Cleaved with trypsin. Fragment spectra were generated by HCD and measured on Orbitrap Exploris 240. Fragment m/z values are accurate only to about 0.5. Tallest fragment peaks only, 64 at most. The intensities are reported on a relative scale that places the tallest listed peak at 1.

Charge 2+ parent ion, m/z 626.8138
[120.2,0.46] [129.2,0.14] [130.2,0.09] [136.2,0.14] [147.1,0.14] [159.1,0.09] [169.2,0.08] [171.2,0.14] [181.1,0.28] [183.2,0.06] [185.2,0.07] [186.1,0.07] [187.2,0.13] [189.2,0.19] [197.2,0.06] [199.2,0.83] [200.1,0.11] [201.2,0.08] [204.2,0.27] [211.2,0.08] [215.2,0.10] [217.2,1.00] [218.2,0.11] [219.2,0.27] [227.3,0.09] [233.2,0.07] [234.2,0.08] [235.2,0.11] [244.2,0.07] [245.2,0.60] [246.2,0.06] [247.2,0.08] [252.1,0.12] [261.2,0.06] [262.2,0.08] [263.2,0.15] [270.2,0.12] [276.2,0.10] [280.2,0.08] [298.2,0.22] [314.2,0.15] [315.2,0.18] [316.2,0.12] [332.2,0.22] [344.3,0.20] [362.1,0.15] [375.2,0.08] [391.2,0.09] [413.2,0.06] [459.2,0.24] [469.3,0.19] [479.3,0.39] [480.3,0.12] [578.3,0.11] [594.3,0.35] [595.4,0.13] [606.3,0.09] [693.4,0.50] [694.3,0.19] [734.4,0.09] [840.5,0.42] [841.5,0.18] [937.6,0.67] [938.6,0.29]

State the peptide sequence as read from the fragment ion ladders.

Neutral precursor mass: 1251.613 Da, from m/z 626.8138 at charge 2+.

y-ion ladder, read starting at the C-terminus, from H2O plus a proton (19.018):
y1 147.1: +128.1 = K/Q
y2 204.2: +57.1 = G
y3 332.2: +128.0 = K/Q
y4 479.3: +147.1 = F
y5 594.3: +115.0 = D
y6 693.4: +99.1 = V
y7 840.5: +147.1 = F
y8 937.6: +97.1 = P
Step from the last y ion to MH+: 315.0 = possibly E + W (order not shown)

b ions read from the N-terminal end; the starting point is a proton (1.007):
b2 217.2: +216.2 = possibly C + L/I, or D + T, or E + S (order not shown)
b3 316.2: +99.0 = V
b4 413.2: +97.0 = P

So far the sequence reads {216.2}VPFVDF(K/Q)G(K/Q), with masses in place of the unread parts.

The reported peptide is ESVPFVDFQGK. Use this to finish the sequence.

ES accounts for the 216.2 gap (calc. 216.075).
Total: 1251.614 Da calculated, 1251.613 Da from the precursor.

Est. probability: 0.99
What each peak is: {"y1": 147.1, "y2": 204.2, "y3": 332.2, "y4": 479.3, "y5": 594.3, "y6": 693.4, "y7": 840.5, "y8": 937.6, "y8++": 469.3, "b2": 217.2, "b3": 316.2, "b4": 413.2, "y1-H2O": 129.2, "y2-H2O": 186.1, "y2-NH3": 187.2, "y3-H2O": 314.2, "y3-NH3": 315.2, "b2-H2O": 199.2, "b3-H2O": 298.2, "a2": 189.2, "immonium F": 120.2, "y4 isotope": 480.3, "y5 isotope": 595.4, "y6 isotope": 694.3, "y7 isotope": 841.5, "y8 isotope": 938.6}